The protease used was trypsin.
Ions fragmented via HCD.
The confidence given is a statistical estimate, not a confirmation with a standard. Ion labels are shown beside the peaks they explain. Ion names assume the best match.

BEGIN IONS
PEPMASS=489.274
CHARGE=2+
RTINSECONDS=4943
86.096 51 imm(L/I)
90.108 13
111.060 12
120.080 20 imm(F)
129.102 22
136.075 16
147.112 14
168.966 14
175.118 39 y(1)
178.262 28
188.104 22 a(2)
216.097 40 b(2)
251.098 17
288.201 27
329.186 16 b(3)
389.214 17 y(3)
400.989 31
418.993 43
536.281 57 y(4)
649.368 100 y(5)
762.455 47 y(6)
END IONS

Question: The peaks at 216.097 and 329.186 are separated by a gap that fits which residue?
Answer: The observed gap, 113.089, agrees with the residue mass of leucine or isoleucine (L/I), 113.084.

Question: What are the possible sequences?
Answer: NTILFVDR (almost certain)

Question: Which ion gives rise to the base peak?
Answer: m/z: 649.368 | Ion: y(5) | Description: the last 5 residues (LFVDR), charge 1+

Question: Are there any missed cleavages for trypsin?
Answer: No missed sites.

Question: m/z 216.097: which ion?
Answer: The peak at m/z 216.097 comes from b(2), that is, the first 2 residues (NT), charge 1+.

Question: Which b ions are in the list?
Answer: b2 and b3.